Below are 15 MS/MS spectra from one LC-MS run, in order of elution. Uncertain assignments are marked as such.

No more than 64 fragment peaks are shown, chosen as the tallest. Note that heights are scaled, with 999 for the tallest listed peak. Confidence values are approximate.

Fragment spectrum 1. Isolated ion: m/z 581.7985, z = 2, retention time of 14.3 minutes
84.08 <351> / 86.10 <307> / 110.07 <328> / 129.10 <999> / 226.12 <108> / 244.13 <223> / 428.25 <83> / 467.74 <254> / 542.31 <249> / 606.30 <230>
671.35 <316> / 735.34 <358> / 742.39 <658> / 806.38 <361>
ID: IDKAEANM[Oxidation]VR
Probability: 75%
Measured neutral mass: 1161.582 Da
Labelled peaks: immonium K-NH3 84.08; immonium L/I 86.10; int. DK 244.13; b4 428.25; y8 2+ 467.74; y5 606.30; y6-CH4SO 671.35; y6 735.34; b7 742.39; y7 806.38

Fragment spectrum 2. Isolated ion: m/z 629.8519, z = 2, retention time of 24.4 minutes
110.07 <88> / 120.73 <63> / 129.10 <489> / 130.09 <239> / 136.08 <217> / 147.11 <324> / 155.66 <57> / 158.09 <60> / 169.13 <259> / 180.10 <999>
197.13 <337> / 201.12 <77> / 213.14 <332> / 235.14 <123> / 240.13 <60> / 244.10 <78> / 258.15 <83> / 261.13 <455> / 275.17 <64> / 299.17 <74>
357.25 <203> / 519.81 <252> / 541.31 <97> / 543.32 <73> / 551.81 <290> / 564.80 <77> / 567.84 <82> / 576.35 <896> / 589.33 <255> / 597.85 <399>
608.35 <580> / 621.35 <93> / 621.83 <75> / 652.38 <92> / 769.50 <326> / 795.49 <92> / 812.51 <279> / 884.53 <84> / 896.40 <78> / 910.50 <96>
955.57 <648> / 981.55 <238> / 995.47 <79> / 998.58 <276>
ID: IM[Oxidation]ADLRPK[Carbamyl]QK
Probability: 85%
Modifications: oxidation on M2 and carbamylation on K8 | Chemical formula: C53H95N17O16S | Calculated monoisotopic mass: 1257.6863 Da | Precursor mass error: +2.3 ppm | Matched intensity: 36% | Source protein: Alpha-2-macroglobulin (DPMN_107739, A0A9D4K7I7) | Protein's organism: Dreissena polymorpha | Measured neutral mass: 1257.689 Da
Labelled peaks: y1-H2O 129.10; y1-NH3 130.09; y1 147.11; b2-CH4SO 197.13; y2-NH3 258.15; b2 261.13; y2 275.17; y4 543.32; y9-NH3 2+ 564.80; prec-CH4SO 2+ 597.85; b6-CH4SO 652.38; y6-NH3 795.49; y6 812.51; y7-NH3 910.50; y8-NH3 981.55; y8 998.58

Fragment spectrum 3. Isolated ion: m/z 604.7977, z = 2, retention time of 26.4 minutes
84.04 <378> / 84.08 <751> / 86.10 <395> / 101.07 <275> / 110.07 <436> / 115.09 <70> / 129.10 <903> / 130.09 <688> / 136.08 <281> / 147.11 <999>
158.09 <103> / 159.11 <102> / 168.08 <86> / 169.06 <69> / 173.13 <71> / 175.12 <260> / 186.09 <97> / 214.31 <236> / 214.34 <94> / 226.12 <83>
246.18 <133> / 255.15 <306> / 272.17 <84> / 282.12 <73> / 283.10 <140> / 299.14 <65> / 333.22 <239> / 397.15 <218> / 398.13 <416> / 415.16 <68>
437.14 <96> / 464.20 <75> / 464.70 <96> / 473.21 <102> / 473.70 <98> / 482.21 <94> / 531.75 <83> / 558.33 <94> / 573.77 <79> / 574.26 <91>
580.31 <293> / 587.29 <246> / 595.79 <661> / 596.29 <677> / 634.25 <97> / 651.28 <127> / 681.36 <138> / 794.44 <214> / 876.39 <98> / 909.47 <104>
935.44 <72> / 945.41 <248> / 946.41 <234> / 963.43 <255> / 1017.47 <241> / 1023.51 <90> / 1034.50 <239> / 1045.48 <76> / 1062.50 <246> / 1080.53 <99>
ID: no confident match
Measured neutral mass: 1207.581 Da

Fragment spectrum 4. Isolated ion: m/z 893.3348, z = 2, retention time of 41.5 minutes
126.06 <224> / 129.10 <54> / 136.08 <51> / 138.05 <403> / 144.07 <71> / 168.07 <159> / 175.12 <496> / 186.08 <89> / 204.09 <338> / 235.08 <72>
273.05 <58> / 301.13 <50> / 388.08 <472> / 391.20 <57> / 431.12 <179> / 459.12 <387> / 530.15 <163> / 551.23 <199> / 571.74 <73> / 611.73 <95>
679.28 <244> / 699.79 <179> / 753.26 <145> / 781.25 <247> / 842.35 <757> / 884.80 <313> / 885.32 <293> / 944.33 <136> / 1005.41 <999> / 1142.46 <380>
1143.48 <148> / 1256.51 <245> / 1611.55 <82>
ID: C[Pyro-carbamidomethyl]EDAANHYYQC[Carbamidomethyl]TDR
Probability: 75%
Measured neutral mass: 1784.655 Da
Labelled peaks: immonium Y 136.08; y1 175.12; b2 273.05; int. HY 301.13; b3 388.08; y3 391.20; a4 431.12; b4 459.12; b5 530.15; y4 551.23; y8 2+ 571.74; y5 679.28; y11 2+ 699.79; a7 753.26; b7 781.25; y6 842.35; y7 1005.41; y9 1256.51; b13 1611.55

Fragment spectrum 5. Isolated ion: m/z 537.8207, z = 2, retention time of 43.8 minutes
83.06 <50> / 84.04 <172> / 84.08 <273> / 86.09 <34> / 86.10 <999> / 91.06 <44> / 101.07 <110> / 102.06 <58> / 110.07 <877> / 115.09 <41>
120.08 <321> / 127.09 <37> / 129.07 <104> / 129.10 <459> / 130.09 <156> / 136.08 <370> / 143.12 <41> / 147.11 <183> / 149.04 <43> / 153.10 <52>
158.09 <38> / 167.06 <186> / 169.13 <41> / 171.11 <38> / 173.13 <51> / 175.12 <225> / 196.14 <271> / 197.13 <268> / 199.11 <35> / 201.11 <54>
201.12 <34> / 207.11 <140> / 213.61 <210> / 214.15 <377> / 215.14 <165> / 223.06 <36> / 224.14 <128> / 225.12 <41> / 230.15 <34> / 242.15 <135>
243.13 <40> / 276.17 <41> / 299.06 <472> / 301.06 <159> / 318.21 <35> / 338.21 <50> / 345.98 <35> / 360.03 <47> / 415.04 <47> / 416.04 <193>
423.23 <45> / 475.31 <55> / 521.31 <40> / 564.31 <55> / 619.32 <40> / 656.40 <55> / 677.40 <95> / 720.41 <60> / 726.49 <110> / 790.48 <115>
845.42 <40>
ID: QILGVVM[Oxidation]K[Carbamyl]K
Probability: 75%
Measured neutral mass: 1073.627 Da
Labelled peaks: immonium Q-NH3 84.04; immonium K-NH3 84.08; immonium L/I 86.10; a1 101.07; y1-H2O 129.10; y1-NH3 130.09; y1 147.11; a2 214.15; b2-H2O 224.14; b2-NH3 225.12; b2 242.15; y2 318.21; b3-NH3 338.21; y4 564.31; y6 720.41

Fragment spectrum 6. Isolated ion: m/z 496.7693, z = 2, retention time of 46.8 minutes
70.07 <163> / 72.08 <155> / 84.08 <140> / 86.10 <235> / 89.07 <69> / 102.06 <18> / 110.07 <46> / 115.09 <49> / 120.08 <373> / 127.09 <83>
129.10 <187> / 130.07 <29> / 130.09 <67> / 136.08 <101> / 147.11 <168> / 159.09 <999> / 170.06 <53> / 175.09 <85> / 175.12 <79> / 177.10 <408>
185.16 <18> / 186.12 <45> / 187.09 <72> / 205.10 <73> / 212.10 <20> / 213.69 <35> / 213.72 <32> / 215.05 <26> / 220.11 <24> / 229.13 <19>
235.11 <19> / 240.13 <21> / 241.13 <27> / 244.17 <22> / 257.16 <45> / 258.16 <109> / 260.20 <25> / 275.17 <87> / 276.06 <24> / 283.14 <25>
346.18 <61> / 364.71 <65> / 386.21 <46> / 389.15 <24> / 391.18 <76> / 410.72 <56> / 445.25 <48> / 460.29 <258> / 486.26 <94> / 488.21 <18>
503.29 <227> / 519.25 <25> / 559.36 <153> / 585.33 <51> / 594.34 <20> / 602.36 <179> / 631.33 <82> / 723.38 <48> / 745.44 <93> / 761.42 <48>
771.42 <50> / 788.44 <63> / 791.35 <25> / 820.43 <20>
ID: GFWVGK[Carbamyl]QK
Probability: 90%
Modifications: carbamylation on K6 | Chemical formula: C47H69N13O11 | Calculated monoisotopic mass: 991.5240 Da | Precursor mass error: +0.1 ppm | Matched intensity: 59% | Measured neutral mass: 991.524 Da
Labelled peaks: immonium V 72.08; immonium K-NH3 84.08; immonium F 120.08; y1-H2O 129.10; y1-NH3 130.09; y1 147.11; immonium W 159.09; a2 177.10; b2-H2O 187.09; b2 205.10; int. GK[Carbamyl] 229.13; y2-H2O 257.16; y2 275.17; y6-NH3 2+ 386.21; b3 391.18; y4-NH3 486.26; y4 503.29; y5-NH3 585.33; y5 602.36; y6-NH3 771.42; y6 788.44

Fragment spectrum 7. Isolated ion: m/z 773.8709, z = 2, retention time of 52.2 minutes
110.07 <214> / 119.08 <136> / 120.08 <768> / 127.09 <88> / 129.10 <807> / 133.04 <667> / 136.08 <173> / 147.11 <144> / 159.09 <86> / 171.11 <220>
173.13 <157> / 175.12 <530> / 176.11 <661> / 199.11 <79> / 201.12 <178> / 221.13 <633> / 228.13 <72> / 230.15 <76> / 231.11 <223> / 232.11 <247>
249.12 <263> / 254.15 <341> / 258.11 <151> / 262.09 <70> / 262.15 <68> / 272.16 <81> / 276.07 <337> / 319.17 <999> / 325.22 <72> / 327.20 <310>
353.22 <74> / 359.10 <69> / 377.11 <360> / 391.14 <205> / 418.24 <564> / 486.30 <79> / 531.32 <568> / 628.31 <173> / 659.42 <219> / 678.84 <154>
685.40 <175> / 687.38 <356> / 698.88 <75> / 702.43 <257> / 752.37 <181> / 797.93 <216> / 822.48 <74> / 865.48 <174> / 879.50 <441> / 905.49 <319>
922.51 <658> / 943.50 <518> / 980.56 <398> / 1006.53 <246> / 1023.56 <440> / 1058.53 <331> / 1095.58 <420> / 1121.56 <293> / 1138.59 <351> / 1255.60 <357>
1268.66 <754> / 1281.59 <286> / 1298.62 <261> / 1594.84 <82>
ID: FTC[Carbamidomethyl]DTGYK[Carbamyl]LVGSR
Probability: 90%
Modifications: carbamidomethylation on C3 and carbamylation on K8 | Chemical formula: C66H103N19O22S | Calculated monoisotopic mass: 1545.7246 Da | Precursor mass error: +1.7 ppm | Matched intensity: 52% | Source protein: Sushi, von Willebrand factor type A, EGF and pentraxin domain-containing protein 1 (DPMN_082738, A0A9D3Y9T2) | Protein's organism: Dreissena polymorpha | Measured neutral mass: 1545.727 Da
Labelled peaks: immonium F 120.08; immonium C(cam) 133.04; immonium Y 136.08; y1 175.12; a2 221.13; b2-H2O 231.11; b2 249.12; int. TC[Carbamidomethyl] 262.09; y2 262.15; int. C[Carbamidomethyl]D 276.07; y3 319.17; int. TC[Carbamidomethyl]D-H2O 359.10; int. TC[Carbamidomethyl]D 377.11; b3-H2O 391.14; y4 418.24; y5 531.32; y6-NH3 685.40; y6 702.43; y7 865.48; y8-NH3 905.49; y8 922.51; y9-NH3 1006.53; y9 1023.56; y10-NH3 1121.56; y10 1138.59; y11-NH3 1281.59; y11 1298.62

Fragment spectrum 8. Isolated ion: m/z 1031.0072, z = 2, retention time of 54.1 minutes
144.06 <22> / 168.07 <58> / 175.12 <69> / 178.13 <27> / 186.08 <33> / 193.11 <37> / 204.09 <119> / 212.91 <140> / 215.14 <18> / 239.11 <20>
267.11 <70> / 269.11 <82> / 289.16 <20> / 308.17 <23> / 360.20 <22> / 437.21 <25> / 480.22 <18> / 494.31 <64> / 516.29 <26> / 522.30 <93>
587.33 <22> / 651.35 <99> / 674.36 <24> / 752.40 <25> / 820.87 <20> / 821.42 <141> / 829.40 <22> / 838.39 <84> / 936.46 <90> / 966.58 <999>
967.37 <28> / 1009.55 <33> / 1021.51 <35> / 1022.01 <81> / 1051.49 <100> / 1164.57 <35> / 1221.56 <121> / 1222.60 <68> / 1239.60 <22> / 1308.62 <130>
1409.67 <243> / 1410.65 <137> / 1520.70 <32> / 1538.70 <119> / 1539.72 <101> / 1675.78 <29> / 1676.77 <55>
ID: LTGLHETSGIDDFSAGVANR picked at isotope +1
Probability: 99%
Modifications: none | Chemical formula: C87H138N26O32 | Calculated monoisotopic mass: 2058.9970 Da | Matched intensity: 49% | Source protein: Glutamine synthetase (DPMN_150788, A0A9D4J6N6) | Protein's organism: Dreissena polymorpha | Measured neutral mass: 2060.000 Da (M+1 peak)
Labelled peaks: y1 175.12; b2 215.14; int. HE-CO 239.11; int. HE 267.11; y2 289.16; int. GLH 308.17; y3 360.20; int. GLHE 437.21; a5 494.31; y5 516.29; b5 522.30; y6 587.33; b6 651.35; y7 674.36; b7 752.40; y8 821.42; y16 2+ 838.39; y9 936.46; b10 1009.55; prec-H2O 2+ 1021.51; prec-NH3 2+ 1022.01; y10 1051.49; y11 1164.57; y12 1221.56; b12 1239.60; y13 1308.62; y14 1409.67; y15-H2O 1520.70; y15 1538.70; y16 1675.78

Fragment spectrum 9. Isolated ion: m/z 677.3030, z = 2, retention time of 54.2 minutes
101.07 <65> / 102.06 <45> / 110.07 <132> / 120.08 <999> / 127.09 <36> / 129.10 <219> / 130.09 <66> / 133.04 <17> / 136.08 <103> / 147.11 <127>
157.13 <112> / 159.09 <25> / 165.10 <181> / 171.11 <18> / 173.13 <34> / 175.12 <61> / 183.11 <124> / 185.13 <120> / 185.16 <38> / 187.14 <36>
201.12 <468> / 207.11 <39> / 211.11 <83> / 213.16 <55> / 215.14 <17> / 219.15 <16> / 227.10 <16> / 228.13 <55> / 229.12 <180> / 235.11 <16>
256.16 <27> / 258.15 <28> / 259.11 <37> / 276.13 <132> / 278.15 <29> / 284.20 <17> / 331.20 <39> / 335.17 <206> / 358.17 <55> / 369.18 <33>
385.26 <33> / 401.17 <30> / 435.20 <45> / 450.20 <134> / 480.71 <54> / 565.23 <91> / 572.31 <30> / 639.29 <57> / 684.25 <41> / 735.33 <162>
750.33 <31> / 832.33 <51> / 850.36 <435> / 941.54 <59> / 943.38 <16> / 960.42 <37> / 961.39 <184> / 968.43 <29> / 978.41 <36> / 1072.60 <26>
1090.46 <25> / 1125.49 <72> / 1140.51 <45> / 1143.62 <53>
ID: EVFQN[Deamidated]GLDDGMK
Probability: 99%
Modifications: deamidation on N5 | Chemical formula: C57H88N14O22S | Calculated monoisotopic mass: 1352.5918 Da | Precursor mass error: -0.3 ppm | Matched intensity: 66% | Source protein: Uncharacterized protein (DPMN_026951, A0A9D4LUD5) | Protein's organism: Dreissena polymorpha | Measured neutral mass: 1352.591 Da
Labelled peaks: immonium Q 101.07; a1 102.06; immonium F 120.08; y1-H2O 129.10; y1-NH3 130.09; y1 147.11; int. GL 171.11; a2 201.12; b2-H2O 211.11; b2 229.12; int. FQ 276.13; y2 278.15; y3 335.17; int. N[Deamidated]GLD 401.17; y4 450.20; y9-H2O 2+ 480.71; y5 565.23; y7 735.33; y8 850.36; y9-H2O 960.42; y9-NH3 961.39; y9 978.41; y10 1125.49

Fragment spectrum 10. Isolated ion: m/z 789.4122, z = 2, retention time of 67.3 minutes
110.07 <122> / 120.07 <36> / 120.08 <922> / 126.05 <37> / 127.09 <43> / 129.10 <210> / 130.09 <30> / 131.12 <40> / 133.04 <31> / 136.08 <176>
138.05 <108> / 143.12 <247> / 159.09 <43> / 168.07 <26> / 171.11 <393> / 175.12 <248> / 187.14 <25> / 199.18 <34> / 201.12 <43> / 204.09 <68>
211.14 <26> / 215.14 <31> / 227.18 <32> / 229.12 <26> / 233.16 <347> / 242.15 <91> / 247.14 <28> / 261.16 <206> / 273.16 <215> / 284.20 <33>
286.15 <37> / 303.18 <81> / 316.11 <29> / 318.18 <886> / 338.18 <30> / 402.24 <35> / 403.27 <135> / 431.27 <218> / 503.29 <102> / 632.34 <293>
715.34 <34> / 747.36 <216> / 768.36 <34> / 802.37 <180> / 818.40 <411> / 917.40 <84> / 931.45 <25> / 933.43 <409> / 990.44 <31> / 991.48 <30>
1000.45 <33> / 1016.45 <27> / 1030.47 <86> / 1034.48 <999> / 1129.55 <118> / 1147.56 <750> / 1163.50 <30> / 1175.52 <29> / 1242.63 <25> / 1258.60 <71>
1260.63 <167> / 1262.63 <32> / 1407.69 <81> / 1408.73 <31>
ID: AVFILTDADETVQR
Probability: 75%
Measured neutral mass: 1576.810 Da
Labelled peaks: immonium F 120.08; a2 143.12; b2 171.11; y1 175.12; int. LT-CO 187.14; int. IL-CO 199.18; int. TV 201.12; int. LT 215.14; int. IL 227.18; int. FI-CO 233.16; int. VF 247.14; int. FI 261.16; y2-NH3 286.15; y2 303.18; int. ADE 316.11; b3 318.18; y3 402.24; a4 403.27; b4 431.27; y4 503.29; y5 632.34; y6 747.36; y7 818.40; y8 933.43; y9 1034.48; y10-H2O 1129.55; y10 1147.56; y11-H2O 1242.63; y11 1260.63

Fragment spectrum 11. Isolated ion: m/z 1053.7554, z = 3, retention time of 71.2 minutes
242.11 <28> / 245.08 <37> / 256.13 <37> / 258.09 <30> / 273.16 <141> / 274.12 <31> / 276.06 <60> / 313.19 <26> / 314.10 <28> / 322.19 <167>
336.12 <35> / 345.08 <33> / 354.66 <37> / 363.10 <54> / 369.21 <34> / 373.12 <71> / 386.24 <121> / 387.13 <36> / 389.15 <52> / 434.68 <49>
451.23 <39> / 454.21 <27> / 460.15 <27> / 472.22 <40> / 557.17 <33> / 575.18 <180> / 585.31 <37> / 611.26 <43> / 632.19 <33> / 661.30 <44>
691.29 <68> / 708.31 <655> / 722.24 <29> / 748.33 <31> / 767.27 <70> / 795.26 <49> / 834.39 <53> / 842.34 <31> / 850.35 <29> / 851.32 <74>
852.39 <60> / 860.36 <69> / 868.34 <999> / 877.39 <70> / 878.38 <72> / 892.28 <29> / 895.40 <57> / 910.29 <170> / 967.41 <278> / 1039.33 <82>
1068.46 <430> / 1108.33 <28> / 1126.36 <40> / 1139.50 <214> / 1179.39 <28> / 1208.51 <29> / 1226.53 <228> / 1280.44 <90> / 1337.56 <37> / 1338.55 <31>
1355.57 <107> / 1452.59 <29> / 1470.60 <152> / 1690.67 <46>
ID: TK[Carbamyl]LC[Carbamidomethyl]DSFPDC[Carbamidomethyl]SDGYDESATVC[Carbamidomethyl]PC[Carbamidomethyl]EFR
Probability: 90%
Modifications: carbamylation on K2, carbamidomethylation on C4, carbamidomethylation on C10, carbamidomethylation on C21 and carbamidomethylation on C23 | Chemical formula: C129H191N35O50S4 | Calculated monoisotopic mass: 3158.2362 Da | Precursor mass error: +2.6 ppm | Matched intensity: 80% | Measured neutral mass: 3158.244 Da
Labelled peaks: int. DE 245.08; b2-NH3 256.13; int. C[Carbamidomethyl]P 258.09; b2 273.16; int. LC[Carbamidomethyl] 274.12; int. C[Carbamidomethyl]D 276.06; y2 322.19; int. DGY 336.12; int. C[Carbamidomethyl]DS-H2O 345.08; y5 2+ 354.66; int. C[Carbamidomethyl]DS 363.10; b3-NH3 369.21; int. PDC[Carbamidomethyl] 373.12; b3 386.24; int. PC[Carbamidomethyl]E 387.13; int. LC[Carbamidomethyl]D 389.15; y6 2+ 434.68; y3 451.23; int. PDC[Carbamidomethyl]S 460.15; int. PDC[Carbamidomethyl]SD 575.18; y4 611.26; b5 661.30; y5-NH3 691.29; y5 708.31; b6 748.33; y6-NH3 851.32; y6 868.34; b7-H2O 877.39; b7 895.40; y7 967.41; y8 1068.46; y9 1139.50; y10 1226.53; y11-H2O 1337.56; y11-NH3 1338.55; y11 1355.57; y12-H2O 1452.59; y12 1470.60; y14 1690.67

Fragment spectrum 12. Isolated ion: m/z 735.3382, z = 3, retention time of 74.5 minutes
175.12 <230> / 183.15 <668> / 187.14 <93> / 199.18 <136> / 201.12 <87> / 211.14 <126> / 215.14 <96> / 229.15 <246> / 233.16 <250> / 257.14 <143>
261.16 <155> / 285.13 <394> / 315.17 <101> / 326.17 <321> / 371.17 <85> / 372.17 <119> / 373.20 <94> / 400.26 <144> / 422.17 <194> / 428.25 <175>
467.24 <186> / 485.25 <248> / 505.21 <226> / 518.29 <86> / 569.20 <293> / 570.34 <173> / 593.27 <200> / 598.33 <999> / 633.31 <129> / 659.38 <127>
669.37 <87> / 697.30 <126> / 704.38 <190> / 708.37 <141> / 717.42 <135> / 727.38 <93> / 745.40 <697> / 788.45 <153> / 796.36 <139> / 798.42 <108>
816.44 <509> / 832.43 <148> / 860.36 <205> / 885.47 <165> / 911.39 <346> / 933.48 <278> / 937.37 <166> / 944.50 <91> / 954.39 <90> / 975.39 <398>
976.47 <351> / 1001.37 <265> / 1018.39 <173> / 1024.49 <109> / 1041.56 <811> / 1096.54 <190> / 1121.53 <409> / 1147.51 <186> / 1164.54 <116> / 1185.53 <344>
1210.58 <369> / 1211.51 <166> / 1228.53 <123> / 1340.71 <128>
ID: no peptide assigned
Measured neutral mass: 2202.993 Da

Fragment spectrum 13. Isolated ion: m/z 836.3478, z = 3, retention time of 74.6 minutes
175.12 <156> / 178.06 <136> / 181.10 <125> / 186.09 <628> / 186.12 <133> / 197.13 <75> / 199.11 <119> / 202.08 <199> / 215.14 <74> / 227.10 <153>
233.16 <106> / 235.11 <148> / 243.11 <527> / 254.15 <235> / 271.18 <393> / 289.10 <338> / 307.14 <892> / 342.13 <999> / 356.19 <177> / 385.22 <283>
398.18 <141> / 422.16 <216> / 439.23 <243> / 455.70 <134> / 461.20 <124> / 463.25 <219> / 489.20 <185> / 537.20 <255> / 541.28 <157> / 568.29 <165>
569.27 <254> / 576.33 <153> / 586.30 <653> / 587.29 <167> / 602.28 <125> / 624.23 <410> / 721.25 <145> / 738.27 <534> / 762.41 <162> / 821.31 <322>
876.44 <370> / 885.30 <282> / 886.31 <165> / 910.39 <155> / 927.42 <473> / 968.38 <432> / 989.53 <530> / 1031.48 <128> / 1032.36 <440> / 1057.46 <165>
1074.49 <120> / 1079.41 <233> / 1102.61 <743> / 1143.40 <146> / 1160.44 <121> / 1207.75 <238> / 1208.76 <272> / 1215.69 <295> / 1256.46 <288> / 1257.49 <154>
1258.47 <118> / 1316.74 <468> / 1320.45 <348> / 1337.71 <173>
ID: VK[Carbamyl]NSNPEDFLC[Carbamidomethyl]QFM[Oxidation]NSDDC[Carbamidomethyl]K
Probability: 80%
Could also be: [Carbamyl]-VKNSNPEDFLC[Carbamidomethyl]QFM[Oxidation]NSDDC[Carbamidomethyl]K [10%]
Too few site-determining ions to place the modification firmly.
Source protein: Platelet-derived growth factor (PDGF) family profile domain-containing protein (DPMN_116218, A0A9D4QTC7) | Protein's organism: Dreissena polymorpha | Measured neutral mass: 2506.022 Da
Labelled peaks under the best match: b2-NH3 254.15; b2 271.18; y2 307.14; int. PED 342.13; b3 385.22; b7-NH3 2+ 398.18; b8-NH3 2+ 455.70; int. PEDF 489.20; y4 537.20; b5-H2O 568.29; b5-NH3 569.27; b5 586.30; int. PEDFL 602.28; y5 624.23; y6-NH3 721.25; y6 738.27; y7-CH4SO 821.31; y7 885.30; b8-NH3 910.39; b8 927.42; y8-CH4SO 968.38; y8 1032.36; b9-NH3 1057.46; b9 1074.49; y9-NH3 1143.40; y9 1160.44; y10 1320.45

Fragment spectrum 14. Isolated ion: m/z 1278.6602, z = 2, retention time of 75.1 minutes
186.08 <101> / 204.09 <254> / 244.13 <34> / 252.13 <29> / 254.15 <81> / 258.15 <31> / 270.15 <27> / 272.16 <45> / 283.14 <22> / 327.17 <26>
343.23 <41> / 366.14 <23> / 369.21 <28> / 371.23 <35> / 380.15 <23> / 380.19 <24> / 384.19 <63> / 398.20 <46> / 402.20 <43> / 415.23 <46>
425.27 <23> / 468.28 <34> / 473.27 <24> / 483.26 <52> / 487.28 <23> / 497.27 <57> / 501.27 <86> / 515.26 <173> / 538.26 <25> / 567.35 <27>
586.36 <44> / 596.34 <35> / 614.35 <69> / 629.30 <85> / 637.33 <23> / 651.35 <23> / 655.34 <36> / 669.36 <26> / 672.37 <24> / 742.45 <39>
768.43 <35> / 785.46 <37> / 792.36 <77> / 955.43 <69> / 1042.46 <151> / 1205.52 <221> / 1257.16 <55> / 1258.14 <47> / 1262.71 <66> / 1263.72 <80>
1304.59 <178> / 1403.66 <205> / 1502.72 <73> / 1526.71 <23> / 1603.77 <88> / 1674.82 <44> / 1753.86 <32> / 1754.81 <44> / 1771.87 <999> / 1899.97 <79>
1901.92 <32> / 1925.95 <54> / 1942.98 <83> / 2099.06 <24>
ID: unassigned
Measured neutral mass: 2555.306 Da

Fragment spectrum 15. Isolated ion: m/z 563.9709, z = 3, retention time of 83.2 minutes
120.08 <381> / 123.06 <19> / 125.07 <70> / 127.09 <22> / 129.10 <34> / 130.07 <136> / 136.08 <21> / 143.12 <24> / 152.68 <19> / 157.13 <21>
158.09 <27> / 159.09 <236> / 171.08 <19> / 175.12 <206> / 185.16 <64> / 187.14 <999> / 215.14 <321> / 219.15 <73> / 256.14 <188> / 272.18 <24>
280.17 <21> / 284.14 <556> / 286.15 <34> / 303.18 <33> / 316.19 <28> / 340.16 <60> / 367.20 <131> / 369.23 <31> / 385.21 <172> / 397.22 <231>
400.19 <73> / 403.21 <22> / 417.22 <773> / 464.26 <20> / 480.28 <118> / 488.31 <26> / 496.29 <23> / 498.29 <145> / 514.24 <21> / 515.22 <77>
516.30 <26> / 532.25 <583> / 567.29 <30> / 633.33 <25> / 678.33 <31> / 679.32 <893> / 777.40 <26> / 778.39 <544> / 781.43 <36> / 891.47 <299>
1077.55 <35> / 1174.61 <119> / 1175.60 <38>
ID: TITSIPWIVFN[Deamidated]NQR
Probability: 99%
Modifications: deamidation on N11 | Chemical formula: C78H120N20O22 | Calculated monoisotopic mass: 1688.8886 Da | Precursor mass error: +1.3 ppm | Matched intensity: 88% | Source protein: Uncharacterized protein (DPMN_037633, A0A9D4MFQ2) | Protein's organism: Dreissena polymorpha | Measured neutral mass: 1688.891 Da
Labelled peaks: immonium F 120.08; y1-NH3 158.09; immonium W 159.09; y1 175.12; a2 187.14; b2 215.14; int. PW-CO 256.14; int. PW 284.14; y2-NH3 286.15; y2 303.18; b3 316.19; y5 2+ 340.16; b4-H2O 385.21; int. IPW 397.22; y3-NH3 400.19; b4 403.21; y3 417.22; a5 488.31; int. PWIV 496.29; b5-H2O 498.29; y4-H2O 514.24; y4-NH3 515.22; b5 516.30; y4 532.25; y5 679.32; y6 778.39; b7-H2O 781.43; y7 891.47; y8 1077.55; y9 1174.61

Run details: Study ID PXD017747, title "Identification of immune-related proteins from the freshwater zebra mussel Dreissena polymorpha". Sampled organism(s): Dreissena polymorpha. The proteins underwent trypsin digestion. Analysis was carried out on Q Exactive HF.